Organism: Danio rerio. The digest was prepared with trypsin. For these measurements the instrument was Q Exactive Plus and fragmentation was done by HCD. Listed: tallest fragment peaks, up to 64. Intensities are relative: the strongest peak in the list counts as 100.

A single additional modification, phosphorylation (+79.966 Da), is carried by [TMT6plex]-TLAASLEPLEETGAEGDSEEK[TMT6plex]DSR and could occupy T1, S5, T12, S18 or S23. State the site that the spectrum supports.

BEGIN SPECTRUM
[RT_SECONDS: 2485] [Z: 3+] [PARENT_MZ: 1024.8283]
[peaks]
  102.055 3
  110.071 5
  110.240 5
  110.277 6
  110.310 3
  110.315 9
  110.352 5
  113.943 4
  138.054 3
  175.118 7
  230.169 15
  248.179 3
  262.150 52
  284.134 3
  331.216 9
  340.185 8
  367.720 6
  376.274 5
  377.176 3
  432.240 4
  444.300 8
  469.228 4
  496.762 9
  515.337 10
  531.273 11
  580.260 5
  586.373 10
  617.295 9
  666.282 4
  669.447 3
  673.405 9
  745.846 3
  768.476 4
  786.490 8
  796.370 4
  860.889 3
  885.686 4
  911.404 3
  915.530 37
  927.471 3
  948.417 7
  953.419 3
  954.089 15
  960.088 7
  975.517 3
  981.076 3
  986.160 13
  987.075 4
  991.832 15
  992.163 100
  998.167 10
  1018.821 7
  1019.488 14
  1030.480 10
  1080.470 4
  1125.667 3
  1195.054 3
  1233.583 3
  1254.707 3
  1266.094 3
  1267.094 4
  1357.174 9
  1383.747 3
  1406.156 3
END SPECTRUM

y2 at 262.150, y4 2+ at 367.720 and y6 2+ at 496.762 can be explained by S18 but not by S23. y7 2+ at 580.260 and y9 2+ at 666.282: consistent with S18, not with T12. Placement on S18 fits b5 at 673.405, b6 at 786.490 and b7 at 915.530; placement on S5 does not. Modification site S18, peptide [TMT6plex]-TLAASLEPLEETGAEGDS[Phospho]EEK[TMT6plex]DSR.

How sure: 99%
Fragment annotation: 102.055 (immonium E), 175.118 (y1), 230.169 (cleaved tag), 262.150 (y2), 331.216 (b1), 340.185 (LEP internal), 367.720 (y4 2+), 377.176 (y3), 432.240 (y5 2+), 444.300 (b2), 469.228 (EPLE internal), 496.762 (y6 2+), 515.337 (b3), 531.273 (y7-H3PO4 2+), 580.260 (y7 2+), 586.373 (b4), 617.295 (y9-H3PO4 2+), 666.282 (y9 2+), 673.405 (b5), 745.846 (y12-H3PO4 2+), 768.476 (b6-H2O), 786.490 (b6), 796.370 (y13-H3PO4 2+), 860.889 (y14-H3PO4 2+), 915.530 (b7), 992.163 (precursor-H3PO4 3+), 1018.821 (precursor-H2O 3+), 1030.480 (y17-H3PO4 2+), 1125.667 (b9), 1195.054 (y20-H3PO4 2+), 1233.583 (y9-H3PO4), 1254.707 (b10), 1266.094 (y22-H3PO4 2+), 1357.174 (b22-H3PO4 2+), 1383.747 (b11), 1406.156 (b22 2+)